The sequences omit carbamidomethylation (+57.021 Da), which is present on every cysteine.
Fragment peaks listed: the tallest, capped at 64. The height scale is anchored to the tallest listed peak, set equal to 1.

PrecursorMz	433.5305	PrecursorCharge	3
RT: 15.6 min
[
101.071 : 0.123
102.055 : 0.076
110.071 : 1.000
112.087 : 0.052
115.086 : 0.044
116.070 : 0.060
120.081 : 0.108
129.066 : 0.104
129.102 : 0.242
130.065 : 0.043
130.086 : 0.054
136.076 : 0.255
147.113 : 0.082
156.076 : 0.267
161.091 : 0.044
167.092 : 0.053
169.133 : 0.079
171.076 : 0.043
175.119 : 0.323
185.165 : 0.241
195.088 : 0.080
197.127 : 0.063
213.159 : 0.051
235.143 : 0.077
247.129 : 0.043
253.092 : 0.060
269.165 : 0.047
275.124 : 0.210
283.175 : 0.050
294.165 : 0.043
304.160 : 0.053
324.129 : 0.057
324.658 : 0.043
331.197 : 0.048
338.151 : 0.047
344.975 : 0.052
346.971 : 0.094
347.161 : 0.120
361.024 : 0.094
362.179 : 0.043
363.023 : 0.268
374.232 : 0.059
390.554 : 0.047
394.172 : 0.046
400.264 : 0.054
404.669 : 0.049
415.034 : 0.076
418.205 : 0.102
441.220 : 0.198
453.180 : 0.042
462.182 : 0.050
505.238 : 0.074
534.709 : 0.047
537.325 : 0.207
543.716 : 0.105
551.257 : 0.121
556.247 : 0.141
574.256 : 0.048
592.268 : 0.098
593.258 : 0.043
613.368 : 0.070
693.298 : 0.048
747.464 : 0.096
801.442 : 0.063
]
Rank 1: IVYDDHN(+0.98)HER
Reliability: very high
Error: +0.7 ppm | Neutral mass: 1297.570 Da | Order taken from the database: I1-V2
Ion assignments: 102.055: Imm-E, 110.071: Imm-H, 112.087: Imm-R-NH3, 136.076: Imm-Y, 175.119: y1+, 185.165: a2+, 213.159: b2+, 253.092: internal DH, 304.160: y2+, 338.151: y5-H2O++, 404.669: y6++, 441.220: y3+, 453.180: y7-H2O++, 462.182: y7++, 534.709: y8-H2O++, 543.716: y8++, 556.247: y4+, 693.298: y5+

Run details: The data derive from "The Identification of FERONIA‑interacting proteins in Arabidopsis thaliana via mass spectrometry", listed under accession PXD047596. This one is from Arabidopsis thaliana. The proteins were cleaved with trypsin. The instrument was Q Exactive HF-X, and the fragmentation method was HCD.